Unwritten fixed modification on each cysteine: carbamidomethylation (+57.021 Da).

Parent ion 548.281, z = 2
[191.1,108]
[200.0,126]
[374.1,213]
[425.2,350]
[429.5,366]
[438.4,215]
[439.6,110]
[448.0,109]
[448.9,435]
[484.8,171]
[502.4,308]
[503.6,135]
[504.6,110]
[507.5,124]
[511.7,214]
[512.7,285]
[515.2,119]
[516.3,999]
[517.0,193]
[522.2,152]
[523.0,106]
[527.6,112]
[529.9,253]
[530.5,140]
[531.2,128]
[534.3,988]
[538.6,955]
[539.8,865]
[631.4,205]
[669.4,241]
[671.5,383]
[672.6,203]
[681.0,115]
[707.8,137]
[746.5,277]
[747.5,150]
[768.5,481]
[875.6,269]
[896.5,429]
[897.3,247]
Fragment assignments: 200.0 is b2; 425.2 is y3; 448.9 is y7++; 522.2 is y4-H2O; 669.4 is y5; 671.5 is b6; 672.6 is b6 iso1; 768.5 is y6; 896.5 is y7; 897.3 is y7 iso1
Interpretation: AKKVEDMM[Oxidation]K (confidence 60%); else AKKVEDM[Oxidation]MK (confidence 35%)
Protein's organism: Mus musculus

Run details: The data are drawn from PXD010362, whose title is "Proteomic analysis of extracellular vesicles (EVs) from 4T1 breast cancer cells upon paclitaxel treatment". The material is from Mus musculus. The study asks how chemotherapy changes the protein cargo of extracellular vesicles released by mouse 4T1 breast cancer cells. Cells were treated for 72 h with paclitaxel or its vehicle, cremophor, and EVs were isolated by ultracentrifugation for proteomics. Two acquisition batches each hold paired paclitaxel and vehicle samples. Sample details: strain: 4T1; material: extracellular vesicles; treatment: vehicle (cremophor); time: 72 h; medium: EV-depleted medium with 5% FBS. Instrument: LTQ Orbitrap Elite. Fragment masses are of low resolution, good to about 0.5 m/z.